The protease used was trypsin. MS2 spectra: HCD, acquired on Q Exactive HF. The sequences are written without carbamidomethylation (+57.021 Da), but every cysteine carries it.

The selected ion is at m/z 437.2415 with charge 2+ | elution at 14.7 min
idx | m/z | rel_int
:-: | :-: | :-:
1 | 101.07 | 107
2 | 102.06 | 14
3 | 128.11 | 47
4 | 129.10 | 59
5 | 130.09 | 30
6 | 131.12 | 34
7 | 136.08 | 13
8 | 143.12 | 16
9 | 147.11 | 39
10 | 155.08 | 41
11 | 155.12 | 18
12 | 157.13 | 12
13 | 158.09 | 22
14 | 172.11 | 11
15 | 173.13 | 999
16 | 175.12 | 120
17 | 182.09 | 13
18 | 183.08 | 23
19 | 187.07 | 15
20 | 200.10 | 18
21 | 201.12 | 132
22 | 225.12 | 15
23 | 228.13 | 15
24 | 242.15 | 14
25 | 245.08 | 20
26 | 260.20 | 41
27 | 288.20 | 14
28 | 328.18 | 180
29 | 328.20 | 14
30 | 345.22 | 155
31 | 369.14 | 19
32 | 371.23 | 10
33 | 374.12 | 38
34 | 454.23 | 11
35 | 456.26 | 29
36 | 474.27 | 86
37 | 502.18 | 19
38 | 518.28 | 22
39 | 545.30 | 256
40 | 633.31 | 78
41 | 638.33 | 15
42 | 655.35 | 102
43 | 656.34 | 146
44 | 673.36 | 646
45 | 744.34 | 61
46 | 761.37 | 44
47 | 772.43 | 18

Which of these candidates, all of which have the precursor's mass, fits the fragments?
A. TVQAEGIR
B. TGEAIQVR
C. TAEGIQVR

The answer is A, TVQAEGIR. Series b and y, matched ions: 8 for A, 2 for B and 2 for C.

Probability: 99%
Peak assignments:
175.12  y1
288.20  y2
345.22  y3
474.27  y4
545.30  y5
673.36  y6
772.43  y7
201.12  b2
158.09  y1-NH3
328.20  y3-NH3
456.26  y4-H2O
655.35  y6-H2O
656.34  y6-NH3
328.18  y6-H2O(2+)
173.13  a2
172.11  internal-QA-CO
187.07  internal-EG
200.10  internal-QA
228.13  internal-VQ
101.07  immonium Q
102.06  immonium E